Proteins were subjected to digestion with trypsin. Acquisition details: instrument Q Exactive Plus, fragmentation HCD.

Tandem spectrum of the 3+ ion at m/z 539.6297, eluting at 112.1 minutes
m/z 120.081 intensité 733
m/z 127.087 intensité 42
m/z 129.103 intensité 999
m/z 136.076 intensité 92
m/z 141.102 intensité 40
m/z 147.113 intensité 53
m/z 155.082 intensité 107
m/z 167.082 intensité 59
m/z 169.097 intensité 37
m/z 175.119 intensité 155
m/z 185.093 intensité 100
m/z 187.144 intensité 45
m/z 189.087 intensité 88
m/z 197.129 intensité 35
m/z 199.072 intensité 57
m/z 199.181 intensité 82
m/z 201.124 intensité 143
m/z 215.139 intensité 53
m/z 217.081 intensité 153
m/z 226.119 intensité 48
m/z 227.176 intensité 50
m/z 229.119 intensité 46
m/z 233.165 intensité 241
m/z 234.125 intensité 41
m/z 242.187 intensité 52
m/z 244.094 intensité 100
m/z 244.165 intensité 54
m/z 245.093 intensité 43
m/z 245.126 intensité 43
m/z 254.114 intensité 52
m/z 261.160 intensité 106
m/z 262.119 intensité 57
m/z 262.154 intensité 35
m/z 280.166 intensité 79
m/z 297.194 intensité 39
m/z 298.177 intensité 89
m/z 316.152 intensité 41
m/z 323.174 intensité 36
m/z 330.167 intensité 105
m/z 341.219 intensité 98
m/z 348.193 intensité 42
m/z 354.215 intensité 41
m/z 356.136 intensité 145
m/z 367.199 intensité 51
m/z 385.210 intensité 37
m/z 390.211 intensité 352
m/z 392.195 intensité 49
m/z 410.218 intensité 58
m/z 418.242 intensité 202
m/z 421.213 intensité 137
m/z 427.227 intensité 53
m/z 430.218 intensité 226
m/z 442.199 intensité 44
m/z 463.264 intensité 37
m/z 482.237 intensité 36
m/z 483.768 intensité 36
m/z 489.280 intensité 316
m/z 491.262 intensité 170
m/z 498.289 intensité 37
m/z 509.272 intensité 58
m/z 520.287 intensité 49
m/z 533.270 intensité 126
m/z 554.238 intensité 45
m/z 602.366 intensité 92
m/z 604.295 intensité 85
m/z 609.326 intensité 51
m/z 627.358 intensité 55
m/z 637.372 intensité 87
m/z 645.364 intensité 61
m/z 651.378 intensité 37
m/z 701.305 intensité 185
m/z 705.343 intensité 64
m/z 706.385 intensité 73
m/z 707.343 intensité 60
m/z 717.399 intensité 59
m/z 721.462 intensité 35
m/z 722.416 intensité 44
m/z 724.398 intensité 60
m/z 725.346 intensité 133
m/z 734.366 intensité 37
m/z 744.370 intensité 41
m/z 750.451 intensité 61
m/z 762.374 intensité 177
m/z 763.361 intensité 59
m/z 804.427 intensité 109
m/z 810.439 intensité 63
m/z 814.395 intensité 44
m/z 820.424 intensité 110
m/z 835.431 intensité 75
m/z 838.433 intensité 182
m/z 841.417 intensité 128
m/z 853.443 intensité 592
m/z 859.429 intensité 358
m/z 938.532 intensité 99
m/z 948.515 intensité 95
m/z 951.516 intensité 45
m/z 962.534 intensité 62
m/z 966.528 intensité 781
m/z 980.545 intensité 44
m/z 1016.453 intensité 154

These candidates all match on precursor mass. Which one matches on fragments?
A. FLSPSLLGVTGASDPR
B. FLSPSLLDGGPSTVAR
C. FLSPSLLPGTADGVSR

C: FLSPSLLPGTADGVSR.

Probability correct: 99%
Peak identities:
ion	m/z
immonium F	120.081
y1	175.119
a2	233.165
ADG internal	244.094
y2-NH3	245.126
b2	261.160
y2	262.154
LSP-H2O internal	280.166
LSP internal	298.177
b3	348.193
LSPS internal	385.210
y4	418.242
y9-H2O++	421.213
y9++	430.218
y5	533.270
b6-H2O	627.358
b6	645.364
y8-H2O	744.370
y8	762.374
y9-H2O	841.417
y9	859.429